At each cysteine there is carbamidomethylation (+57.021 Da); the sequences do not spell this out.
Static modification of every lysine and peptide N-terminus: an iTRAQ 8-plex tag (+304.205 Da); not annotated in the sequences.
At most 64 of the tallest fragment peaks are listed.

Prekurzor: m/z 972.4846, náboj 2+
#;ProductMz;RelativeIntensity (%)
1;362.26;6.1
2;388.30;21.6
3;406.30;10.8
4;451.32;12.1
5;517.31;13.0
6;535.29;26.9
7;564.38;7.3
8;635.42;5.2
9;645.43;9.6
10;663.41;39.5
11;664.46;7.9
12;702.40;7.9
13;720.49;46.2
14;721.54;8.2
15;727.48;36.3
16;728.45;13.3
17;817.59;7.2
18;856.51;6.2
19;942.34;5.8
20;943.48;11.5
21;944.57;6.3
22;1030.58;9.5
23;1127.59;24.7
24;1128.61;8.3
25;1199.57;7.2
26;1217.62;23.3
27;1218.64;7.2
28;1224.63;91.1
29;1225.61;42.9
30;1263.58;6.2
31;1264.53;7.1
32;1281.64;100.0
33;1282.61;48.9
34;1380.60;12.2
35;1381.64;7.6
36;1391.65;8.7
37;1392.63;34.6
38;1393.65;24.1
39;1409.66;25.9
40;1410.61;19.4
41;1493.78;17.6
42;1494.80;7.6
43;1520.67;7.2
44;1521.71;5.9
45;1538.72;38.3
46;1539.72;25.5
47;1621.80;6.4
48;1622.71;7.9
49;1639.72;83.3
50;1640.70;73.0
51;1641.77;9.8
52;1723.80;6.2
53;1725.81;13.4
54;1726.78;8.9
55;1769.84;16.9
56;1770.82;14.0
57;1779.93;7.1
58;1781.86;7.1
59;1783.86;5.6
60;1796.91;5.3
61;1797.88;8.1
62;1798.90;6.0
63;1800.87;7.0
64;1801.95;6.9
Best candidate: TEQGPPSSEYIFER
Confidence: 99%
Lower-ranked matches: none
Modifications: only the fixed ones | Mass error: -1.7 ppm | Explained intensity: 76% | Bond coverage: 12 of 13 | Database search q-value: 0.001 | Protein: Ornithine aminotransferase, mitochondrial (Oat, P04182) | Position in protein: 33-46
Matched peaks:
| m/z | ion |
|---|---|
| 406.30 | b1 |
| 451.32 | y3 |
| 517.31 | b2-H2O |
| 535.29 | b2 |
| 564.38 | y4 |
| 635.42 | a3 |
| 645.43 | b3-H2O |
| 663.41 | b3 |
| 664.46 | b3 13C |
| 702.40 | b4-H2O |
| 720.49 | b4 |
| 721.54 | b4 13C |
| 727.48 | y5 |
| 728.45 | y5 13C |
| 817.59 | b5 |
| 856.51 | y6 |
| 943.48 | y7 |
| 944.57 | y7 13C |
| 1030.58 | y8 |
| 1127.59 | y9 |
| 1128.61 | y9 13C |
| 1199.57 | b9-H2O |
| 1217.62 | b9 |
| 1218.64 | b9 13C |
| 1224.63 | y10 |
| 1225.61 | y10 13C |
| 1263.58 | y11-H2O |
| 1264.53 | y11-NH3 |
| 1281.64 | y11 |
| 1282.61 | y11 13C |
| 1380.60 | b10 |
| 1381.64 | b10 13C |
| 1391.65 | y12-H2O |
| 1392.63 | y12-NH3 |
| 1393.65 | y12-NH3 13C |
| 1409.66 | y12 |
| 1410.61 | y12 13C |
| 1493.78 | b11 |
| 1494.80 | b11 13C |
| 1520.67 | y13-H2O |
| 1538.72 | y13 |
| 1539.72 | y13 13C |
| 1622.71 | b12-H2O |
| 1769.84 | b13 |
| 1770.82 | b13 13C |

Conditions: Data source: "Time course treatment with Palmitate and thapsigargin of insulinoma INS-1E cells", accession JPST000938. The analysed material came from Rattus rattus. The peptides come from proteins digested with trypsin. Fragment spectra were generated by CID and measured on LTQ Orbitrap Velos. Fragments were measured at unit resolution, so match them within 0.5 m/z.